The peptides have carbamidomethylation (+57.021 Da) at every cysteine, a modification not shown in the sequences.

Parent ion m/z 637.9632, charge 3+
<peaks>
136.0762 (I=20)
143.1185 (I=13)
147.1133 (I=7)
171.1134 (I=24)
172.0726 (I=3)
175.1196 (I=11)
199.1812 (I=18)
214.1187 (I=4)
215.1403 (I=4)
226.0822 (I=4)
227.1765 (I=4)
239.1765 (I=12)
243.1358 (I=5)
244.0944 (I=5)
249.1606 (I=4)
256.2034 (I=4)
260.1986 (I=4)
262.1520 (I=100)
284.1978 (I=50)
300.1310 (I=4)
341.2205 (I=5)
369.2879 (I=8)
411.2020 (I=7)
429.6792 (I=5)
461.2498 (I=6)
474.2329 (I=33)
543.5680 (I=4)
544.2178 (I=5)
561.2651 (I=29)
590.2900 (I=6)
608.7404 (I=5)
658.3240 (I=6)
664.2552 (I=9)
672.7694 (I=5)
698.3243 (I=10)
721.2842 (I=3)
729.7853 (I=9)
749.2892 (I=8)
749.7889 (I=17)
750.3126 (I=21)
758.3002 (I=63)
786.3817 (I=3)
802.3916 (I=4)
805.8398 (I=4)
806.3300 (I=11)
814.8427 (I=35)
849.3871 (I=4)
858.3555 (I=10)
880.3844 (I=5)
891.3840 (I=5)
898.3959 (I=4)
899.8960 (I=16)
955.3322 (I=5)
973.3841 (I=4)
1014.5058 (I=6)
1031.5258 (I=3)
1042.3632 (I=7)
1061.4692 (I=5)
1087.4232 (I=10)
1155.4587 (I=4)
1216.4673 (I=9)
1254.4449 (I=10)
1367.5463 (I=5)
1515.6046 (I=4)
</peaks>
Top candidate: IGIIGNQENDCHSPDSR (0.75)
Measured neutral mass: 1910.868 Da
Fragment ions:
262.1520 y2
758.3002 y13^2
284.1978 b3
814.8427 y14^2
474.2329 y4
561.2651 y5
171.1134 b2
199.1812 internal II-CO
749.7889 y13-NH3^2
899.8960 y16^2
143.1185 a2
806.3300 y14-NH3^2
175.1196 y1
858.3555 y7
698.3243 y6
1087.4232 y9
1216.4673 y10
729.7853 y12^2
664.2552 y11-NH3^2
749.2892 y13-H2O^2
608.7404 y10^2
672.7694 y11^2
429.6792 y7^2
341.2205 internal GIIG
544.2178 y9^2
891.3840 y16-NH3^2
244.0944 internal EN
227.1765 internal II
226.0822 internal EN-H2O
973.3841 y8
300.1310 internal GNQ
256.2034 a3
543.5680 y14^3
805.8398 y14-H2O^2
1515.6046 y13
172.0726 internal GN

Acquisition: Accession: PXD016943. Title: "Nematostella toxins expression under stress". Sample: Nematostella vectensis. Experimental condition: material: whole polyps (3 females pooled); strain: North Carolina population; treatment: control (20 °C, normal conditions). enzyme=trypsin. Note that the data were acquired on Q Exactive with HCD fragmentation.